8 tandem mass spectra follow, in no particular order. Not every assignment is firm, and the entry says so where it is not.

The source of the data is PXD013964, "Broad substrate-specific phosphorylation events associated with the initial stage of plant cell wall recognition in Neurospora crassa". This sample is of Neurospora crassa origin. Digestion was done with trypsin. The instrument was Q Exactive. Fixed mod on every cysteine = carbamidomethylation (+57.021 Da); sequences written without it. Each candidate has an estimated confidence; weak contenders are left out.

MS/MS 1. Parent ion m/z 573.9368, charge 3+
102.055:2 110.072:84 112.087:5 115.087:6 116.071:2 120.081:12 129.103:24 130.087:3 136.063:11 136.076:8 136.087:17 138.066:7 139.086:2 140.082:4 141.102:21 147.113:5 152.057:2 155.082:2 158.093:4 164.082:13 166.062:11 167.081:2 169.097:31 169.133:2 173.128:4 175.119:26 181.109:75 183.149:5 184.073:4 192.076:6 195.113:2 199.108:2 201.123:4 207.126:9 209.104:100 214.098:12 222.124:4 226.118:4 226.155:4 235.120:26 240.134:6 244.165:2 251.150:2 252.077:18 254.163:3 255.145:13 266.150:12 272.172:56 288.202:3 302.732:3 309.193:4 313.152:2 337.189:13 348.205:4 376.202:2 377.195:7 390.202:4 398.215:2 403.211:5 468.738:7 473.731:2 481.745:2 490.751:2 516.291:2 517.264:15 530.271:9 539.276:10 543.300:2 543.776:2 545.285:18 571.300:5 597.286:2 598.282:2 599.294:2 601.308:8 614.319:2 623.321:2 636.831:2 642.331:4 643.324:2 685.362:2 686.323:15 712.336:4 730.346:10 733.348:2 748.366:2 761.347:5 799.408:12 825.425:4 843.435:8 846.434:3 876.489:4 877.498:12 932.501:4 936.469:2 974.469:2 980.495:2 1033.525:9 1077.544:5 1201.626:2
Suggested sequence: HAPAPAPHLSSNTS(ph)PR, 0.65; HAPAPAPHLSS(ph)NTSPR, 0.15; HAPAPAPHLS(ph)SNTSPR, 0.10
The fragments leave the site open.
Fragment ions (first sequence): 110.072: Imm-H; 112.087: Imm-R-NH3; 141.102: int. AP-CO; 158.093: y1-NH3; 169.097: int. AP; 173.128: int. LS-CO; 175.119: y1; 181.109: a2; 201.123: int. LS; 207.126: int. PH-CO; 209.104: b2; 235.120: int. PH; 240.134: int. APA; 251.150: int. HL; 254.163: y2-H2O; 255.145: y2-NH3; 266.150: int. PAP; 272.172: y2; 337.189: int. APAP; 348.205: int. PHL; 377.195: b4; 390.202: b8 2+; 403.211: int. PAPH; 490.751: y9-H3PO4 2+; 516.291: int. PAPHL; 539.276: y10-H3PO4 2+; 545.285: b6; 571.300: int. PAPAPH; 623.321: y12-H3PO4 2+; 642.331: b7; 643.324: y6-H3PO4; 730.346: y7-H3PO4; 843.435: y8-H3PO4; 980.495: y9-H3PO4; 1077.544: y10-H3PO4

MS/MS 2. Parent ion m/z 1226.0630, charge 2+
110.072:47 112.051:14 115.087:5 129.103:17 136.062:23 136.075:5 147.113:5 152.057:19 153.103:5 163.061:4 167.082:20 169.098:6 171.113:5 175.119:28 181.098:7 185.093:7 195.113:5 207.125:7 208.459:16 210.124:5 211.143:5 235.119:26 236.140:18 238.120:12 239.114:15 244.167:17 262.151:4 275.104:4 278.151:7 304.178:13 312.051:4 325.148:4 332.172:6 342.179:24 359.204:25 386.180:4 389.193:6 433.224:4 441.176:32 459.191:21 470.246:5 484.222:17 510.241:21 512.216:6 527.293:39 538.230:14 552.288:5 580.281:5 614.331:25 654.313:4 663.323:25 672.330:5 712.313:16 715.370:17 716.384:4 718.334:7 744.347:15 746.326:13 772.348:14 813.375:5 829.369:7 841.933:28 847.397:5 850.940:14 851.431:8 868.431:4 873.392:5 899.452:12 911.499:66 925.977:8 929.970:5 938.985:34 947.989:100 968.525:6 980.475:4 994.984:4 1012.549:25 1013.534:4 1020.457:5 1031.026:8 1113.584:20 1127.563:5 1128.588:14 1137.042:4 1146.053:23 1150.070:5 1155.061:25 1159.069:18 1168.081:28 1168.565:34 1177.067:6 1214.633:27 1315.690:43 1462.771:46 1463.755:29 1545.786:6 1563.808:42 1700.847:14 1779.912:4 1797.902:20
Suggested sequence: (pyro)-QYTT(ph)PPHTFTTTTPVTSPAPSR, 0.80; (pyro)-QYT(ph)TPPHTFTTTTPVTSPAPSR, 0.20
The fragments leave the site open.
Fragment ions (first sequence): 110.072: Imm-H; 136.075: Imm-Y; 167.082: int. SP-H2O; 169.098: int. PA; 175.119: y1; 185.093: int. SP; 195.113: int. PP; 207.125: int. PH-CO; 235.119: int. PH; 239.114: int. HT; 262.151: y2; 275.104: b2; 332.172: int. PPH; 342.179: y3-NH3; 359.204: y3; 386.180: int. HTF; 459.191: b4-H3PO4; 527.293: y5; 614.331: y6; 715.370: y7; 841.933: y16-H2O 2+; 850.940: y16 2+; 899.452: y17 2+; 911.499: y9; 938.985: y18-H2O 2+; 947.989: y18 2+; 1012.549: y10; 1113.584: y11; 1177.067: prec-H3PO4 2+; 1214.633: y12; 1315.690: y13; 1462.771: y14; 1545.786: y15-H2O; 1563.808: y15; 1700.847: y16; 1779.912: y17-H2O; 1797.902: y17

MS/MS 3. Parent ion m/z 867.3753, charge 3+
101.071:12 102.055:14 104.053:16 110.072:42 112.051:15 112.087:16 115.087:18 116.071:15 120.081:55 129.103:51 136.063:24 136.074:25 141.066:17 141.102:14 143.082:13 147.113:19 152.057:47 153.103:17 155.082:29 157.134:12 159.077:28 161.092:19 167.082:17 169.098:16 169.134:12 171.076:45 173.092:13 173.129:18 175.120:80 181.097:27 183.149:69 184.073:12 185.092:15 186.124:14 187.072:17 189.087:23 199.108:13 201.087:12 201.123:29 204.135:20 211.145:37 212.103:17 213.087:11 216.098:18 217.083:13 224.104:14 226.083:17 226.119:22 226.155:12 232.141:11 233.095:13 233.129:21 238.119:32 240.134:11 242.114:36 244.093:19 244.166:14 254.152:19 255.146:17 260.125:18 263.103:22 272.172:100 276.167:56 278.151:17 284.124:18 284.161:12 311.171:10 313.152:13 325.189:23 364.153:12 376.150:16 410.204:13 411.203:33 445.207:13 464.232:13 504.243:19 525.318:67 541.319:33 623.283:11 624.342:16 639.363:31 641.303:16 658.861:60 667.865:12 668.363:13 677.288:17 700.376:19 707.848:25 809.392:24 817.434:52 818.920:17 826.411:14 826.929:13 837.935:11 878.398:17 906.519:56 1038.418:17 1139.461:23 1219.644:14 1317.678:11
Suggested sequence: TSAATMSSNPGT(ph)PPFS(ph)PGLNPGVPR, 0.50; TSAATMS(ph)SNPGTPPFS(ph)PGLNPGVPR, 0.15; TSAATMSS(ph)NPGTPPFS(ph)PGLNPGVPR, 0.10; TSAAT(ph)MSSNPGTPPFS(ph)PGLNPGVPR, 0.05
The fragments leave the site open.
Fragment ions (first sequence): 104.053: Imm-M; 112.087: Imm-R-NH3; 120.081: Imm-F; 161.092: a2; 171.076: b2-H2O; 175.120: y1; 186.124: y3 2+; 189.087: b2; 242.114: b3-H2O; 254.152: int. PGV; 255.146: y2-NH3; 260.125: b3; 272.172: y2; 313.152: b4-H2O; 325.189: int. LNP; 525.318: y5; 639.363: y6; 658.861: y13-H3PO4 2+; 707.848: y13 2+; 826.411: y16-H3PO4 2+; 906.519: y9; 1219.644: y12-H3PO4

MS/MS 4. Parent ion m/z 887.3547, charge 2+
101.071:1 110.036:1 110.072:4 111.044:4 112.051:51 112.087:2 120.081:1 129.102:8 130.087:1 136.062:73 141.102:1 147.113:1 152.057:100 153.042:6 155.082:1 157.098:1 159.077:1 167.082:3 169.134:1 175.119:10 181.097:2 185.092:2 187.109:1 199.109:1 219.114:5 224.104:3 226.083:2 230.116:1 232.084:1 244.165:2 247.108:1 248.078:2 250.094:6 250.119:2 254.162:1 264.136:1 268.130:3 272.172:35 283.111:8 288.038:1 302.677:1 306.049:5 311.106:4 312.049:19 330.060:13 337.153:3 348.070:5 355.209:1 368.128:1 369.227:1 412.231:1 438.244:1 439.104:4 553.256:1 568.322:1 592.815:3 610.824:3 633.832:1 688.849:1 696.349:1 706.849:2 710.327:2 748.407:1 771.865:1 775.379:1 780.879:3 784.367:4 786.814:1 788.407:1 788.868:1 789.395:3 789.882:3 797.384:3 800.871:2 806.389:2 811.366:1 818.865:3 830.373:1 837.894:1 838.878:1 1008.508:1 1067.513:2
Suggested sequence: M(ox)YGT(ph)GTGAQTGVTT(ph)PR, 0.50; M(ox)YGTGT(ph)GAQTGVTT(ph)PR, 0.30
The fragments leave the site open.
Fragment ions (first sequence): 101.071: Imm-Q; 112.087: Imm-R-NH3; 175.119: y1; 247.108: b2-CH4SO; 254.162: y2-H2O; 272.172: y2; 283.111: a2; 311.106: b2; 355.209: y3-H3PO4; 368.128: b3; 710.327: y6; 811.366: y7

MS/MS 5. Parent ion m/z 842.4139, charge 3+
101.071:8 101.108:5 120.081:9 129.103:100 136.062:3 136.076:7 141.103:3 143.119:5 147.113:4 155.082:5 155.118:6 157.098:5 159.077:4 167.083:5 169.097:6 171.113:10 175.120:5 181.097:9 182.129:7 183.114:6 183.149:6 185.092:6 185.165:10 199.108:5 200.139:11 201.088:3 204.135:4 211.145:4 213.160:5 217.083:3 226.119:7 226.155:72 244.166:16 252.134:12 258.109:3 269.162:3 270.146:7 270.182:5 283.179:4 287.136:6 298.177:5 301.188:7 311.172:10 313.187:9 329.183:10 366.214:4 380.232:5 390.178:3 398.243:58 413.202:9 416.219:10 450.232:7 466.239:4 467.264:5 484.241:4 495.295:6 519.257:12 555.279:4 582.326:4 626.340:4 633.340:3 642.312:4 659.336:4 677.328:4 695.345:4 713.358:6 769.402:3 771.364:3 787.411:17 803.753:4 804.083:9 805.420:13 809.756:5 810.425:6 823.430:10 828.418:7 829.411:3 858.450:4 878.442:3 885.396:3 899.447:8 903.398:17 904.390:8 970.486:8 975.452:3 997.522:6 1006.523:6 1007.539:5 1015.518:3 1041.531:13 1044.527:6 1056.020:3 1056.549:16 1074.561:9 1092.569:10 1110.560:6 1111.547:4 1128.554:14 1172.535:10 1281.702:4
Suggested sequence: KAESPLSDAAASPKPTAPGPSS(ph)PGPK, 0.95
Matched intensity: 61% | Backbone bonds with an ion: 14 of 25
Fragment ions: 101.108: a1; 129.103: y1-H2O; 147.113: y1; 182.129: b2-H2O; 183.114: b2-NH3; 200.139: b2; 226.119: int. APG; 226.155: y2-H2O; 244.166: y2; 252.134: int. PGP; 258.109: int. DAA; 270.146: int. PTA; 283.179: y3-H2O; 298.177: int. SPL; 301.188: y3; 311.172: b3-H2O; 313.187: int. SPK; 329.183: b3; 380.232: y4-H2O; 398.243: y4; 413.202: int. PLSD; 416.219: b4; 450.232: b9 2+; 467.264: y5-H3PO4; 484.241: int. PLSDA; 495.295: int. PKPTA; 555.279: int. PLSDAA; 642.312: y13-NH3 2+; 805.420: y9-H3PO4; 809.756: prec-H3PO4 3+; 828.418: b8; 885.396: y9-H2O; 899.447: b9; 903.398: y9; 970.486: b10; 1006.523: y22-H3PO4 2+; 1015.518: b22-H3PO4 2+; 1041.531: b11; 1074.561: y12-H3PO4; 1128.554: b12; 1172.535: y12

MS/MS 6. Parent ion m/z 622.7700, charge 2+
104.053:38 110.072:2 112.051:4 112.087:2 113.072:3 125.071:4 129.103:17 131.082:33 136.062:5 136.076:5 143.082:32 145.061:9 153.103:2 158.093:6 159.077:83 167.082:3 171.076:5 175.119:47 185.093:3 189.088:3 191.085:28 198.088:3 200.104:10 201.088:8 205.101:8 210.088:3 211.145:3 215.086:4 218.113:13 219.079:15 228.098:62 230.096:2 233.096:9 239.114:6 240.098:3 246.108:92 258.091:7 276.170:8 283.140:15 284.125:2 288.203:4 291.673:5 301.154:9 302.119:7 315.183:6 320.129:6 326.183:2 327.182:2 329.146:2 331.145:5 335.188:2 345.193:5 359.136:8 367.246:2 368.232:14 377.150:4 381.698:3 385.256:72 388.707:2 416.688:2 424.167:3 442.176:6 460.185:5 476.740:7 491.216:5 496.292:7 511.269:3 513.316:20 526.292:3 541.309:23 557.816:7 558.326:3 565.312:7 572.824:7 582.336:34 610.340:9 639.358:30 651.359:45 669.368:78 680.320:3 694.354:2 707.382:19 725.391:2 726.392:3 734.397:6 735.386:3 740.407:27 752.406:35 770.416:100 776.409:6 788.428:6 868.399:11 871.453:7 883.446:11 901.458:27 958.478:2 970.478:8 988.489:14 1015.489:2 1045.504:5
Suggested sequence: TGSMTSS(ph)QPLR, 0.98
Matched intensity: 65% | Backbone bonds with an ion: 8 of 10
Fragment ions: 104.053: Imm-M; 112.087: Imm-R-NH3; 131.082: a2; 145.061: int. GS; 158.093: y1-NH3; 159.077: b2; 171.076: int. TS-H2O; 175.119: y1; 189.088: int. TS; 191.085: int. SM-CO; 205.101: int. MT-CO; 211.145: int. PL; 215.086: int. MT-H2O; 218.113: a3; 219.079: int. SM; 228.098: b3-H2O; 233.096: int. MT; 246.108: b3; 288.203: y2; 291.673: y5-H3PO4 2+; 302.119: int. SMT-H2O; 320.129: int. SMT; 335.188: y6-H3PO4 2+; 359.136: b4-H2O; 367.246: y3-H2O; 368.232: y3-NH3; 377.150: b4; 385.256: y3; 460.185: b5-H2O; 491.216: y8-H2O 2+; 496.292: y4-NH3; 513.316: y4; 582.336: y5-H3PO4; 669.368: y6-H3PO4; 680.320: y5; 770.416: y7-H3PO4; 868.399: y7; 901.458: y8-H3PO4; 988.489: y9-H3PO4; 1045.504: y10-H3PO4

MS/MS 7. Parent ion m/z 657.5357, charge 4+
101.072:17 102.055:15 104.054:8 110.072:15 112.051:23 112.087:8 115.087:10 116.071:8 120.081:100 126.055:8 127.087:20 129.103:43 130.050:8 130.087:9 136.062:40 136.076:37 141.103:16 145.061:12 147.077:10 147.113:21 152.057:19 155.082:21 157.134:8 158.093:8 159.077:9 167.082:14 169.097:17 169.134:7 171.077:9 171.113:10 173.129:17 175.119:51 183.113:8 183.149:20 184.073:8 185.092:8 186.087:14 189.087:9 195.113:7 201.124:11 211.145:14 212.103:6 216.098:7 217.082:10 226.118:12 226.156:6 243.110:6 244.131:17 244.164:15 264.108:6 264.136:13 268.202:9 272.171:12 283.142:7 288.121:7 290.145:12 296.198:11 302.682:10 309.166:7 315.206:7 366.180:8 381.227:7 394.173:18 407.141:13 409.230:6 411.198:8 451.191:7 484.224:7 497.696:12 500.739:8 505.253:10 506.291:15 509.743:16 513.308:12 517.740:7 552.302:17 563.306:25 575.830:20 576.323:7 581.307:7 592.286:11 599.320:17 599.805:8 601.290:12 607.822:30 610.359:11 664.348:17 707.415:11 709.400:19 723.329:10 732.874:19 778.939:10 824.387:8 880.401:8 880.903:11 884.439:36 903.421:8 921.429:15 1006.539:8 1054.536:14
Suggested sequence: S(ph)RT(ph)PM(ox)TGQGAPAGGQGIGYTGPPHR, 0.80; SRT(ph)PM(ox)T(ph)GQGAPAGGQGIGYTGPPHR, 0.05
The fragments leave the site open.
Fragment ions (first sequence): 101.072: Imm-Q; 104.054: Imm-M; 110.072: Imm-H; 112.087: Imm-R-NH3; 136.076: Imm-Y; 158.093: y1-NH3; 175.119: y1; 407.141: b3-H3PO4; 409.230: y3; 497.696: b9-H3PO4 2+; 506.291: y4; 563.306: y5; 664.348: y6; 732.874: y15 2+; 884.439: y8; 1054.536: y10

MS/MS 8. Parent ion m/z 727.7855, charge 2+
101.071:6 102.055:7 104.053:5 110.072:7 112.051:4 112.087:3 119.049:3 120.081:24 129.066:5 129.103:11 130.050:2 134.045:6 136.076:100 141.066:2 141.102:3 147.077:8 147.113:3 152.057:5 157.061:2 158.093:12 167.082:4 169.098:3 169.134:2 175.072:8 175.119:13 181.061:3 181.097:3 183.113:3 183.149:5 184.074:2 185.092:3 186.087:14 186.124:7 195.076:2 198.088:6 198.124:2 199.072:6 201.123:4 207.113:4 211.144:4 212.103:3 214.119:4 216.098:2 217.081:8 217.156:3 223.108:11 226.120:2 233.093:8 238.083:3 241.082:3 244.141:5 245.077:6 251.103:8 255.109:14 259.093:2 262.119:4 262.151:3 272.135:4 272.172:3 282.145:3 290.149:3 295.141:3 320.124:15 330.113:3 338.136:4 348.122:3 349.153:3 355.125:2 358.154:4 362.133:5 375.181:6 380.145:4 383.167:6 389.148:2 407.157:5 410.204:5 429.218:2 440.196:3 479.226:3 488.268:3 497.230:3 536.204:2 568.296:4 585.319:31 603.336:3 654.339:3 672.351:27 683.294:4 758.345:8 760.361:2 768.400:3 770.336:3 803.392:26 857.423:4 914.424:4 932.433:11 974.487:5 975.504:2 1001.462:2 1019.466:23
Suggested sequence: SSYSEMSPLMS(ph)R, 0.99
Matched intensity: 59% | Backbone bonds with an ion: 5 of 11
Fragment ions: 102.055: Imm-E; 104.053: Imm-M; 112.087: Imm-R-NH3; 136.076: Imm-Y; 147.077: a2; 157.061: b2-H2O; 158.093: y1-NH3; 167.082: int. SP-H2O; 175.072: b2; 175.119: y1; 183.149: int. PL-CO; 185.092: int. SP; 199.072: int. SE-H2O; 211.144: int. PL; 217.081: int. SE; 223.108: int. SY-CO; 233.093: int. SY-H2O; 244.141: y2-H3PO4; 251.103: int. SY; 320.124: b3-H2O; 330.113: int. SEM-H2O; 338.136: b3; 348.122: int. SEM; 362.133: int. YSE-H2O; 375.181: y3-H3PO4; 380.145: int. YSE; 407.157: b4-H2O; 429.218: int. MSPL; 488.268: y4-H3PO4; 536.204: b5-H2O; 585.319: y5-H3PO4; 672.351: y6-H3PO4; 683.294: y5; 770.336: y6; 803.392: y7-H3PO4; 932.433: y8-H3PO4; 1019.466: y9-H3PO4